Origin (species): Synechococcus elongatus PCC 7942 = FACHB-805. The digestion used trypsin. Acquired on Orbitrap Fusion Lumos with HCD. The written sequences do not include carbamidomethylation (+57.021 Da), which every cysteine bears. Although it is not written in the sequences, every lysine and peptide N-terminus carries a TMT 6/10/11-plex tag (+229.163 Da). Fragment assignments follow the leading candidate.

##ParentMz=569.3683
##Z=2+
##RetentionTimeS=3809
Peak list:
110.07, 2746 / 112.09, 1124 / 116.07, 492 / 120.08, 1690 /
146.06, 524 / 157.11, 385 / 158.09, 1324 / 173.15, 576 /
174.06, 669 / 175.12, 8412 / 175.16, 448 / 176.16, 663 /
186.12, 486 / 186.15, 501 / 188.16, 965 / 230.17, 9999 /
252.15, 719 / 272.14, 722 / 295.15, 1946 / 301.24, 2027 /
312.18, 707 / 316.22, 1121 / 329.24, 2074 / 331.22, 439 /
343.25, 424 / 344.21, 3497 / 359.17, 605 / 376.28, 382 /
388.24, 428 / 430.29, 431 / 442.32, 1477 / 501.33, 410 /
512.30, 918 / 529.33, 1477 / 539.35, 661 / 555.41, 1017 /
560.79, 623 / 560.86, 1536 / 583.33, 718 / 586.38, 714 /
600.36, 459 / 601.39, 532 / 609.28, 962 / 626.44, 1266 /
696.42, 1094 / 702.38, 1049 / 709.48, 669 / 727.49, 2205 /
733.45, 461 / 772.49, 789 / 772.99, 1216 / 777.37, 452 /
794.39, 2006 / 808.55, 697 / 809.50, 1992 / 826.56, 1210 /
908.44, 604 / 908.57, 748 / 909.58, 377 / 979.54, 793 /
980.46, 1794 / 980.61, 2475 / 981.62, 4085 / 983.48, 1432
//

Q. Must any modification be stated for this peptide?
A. No, none.

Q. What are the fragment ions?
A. 175.12 y1 | 312.18 y2 | 583.33 y5 | 696.42 y6 | 809.50 y7 | 329.24 b1 | 442.32 b2 | 555.41 b3 | 626.44 b4 | 727.49 b5 | 826.56 b6 | 157.11 y1-H2O | 158.09 y1-NH3 | 295.15 y2-NH3 | 709.48 b5-H2O | 808.55 b6-H2O | 301.24 a1 | 560.86 precursor-NH3^2 | 110.07 imm. H | 112.09 imm. R-NH3 | 230.17 intact tag

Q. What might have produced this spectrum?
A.
1. VLLATVHR 99%

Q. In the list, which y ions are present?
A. y1, y2, y5, y6 and y7.

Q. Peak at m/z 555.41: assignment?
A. The ion at m/z 555.41 is b3, corresponding to the first 3 residues (VLL), charge 1+.

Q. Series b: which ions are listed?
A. b1, b2, b3, b4, b5 and b6.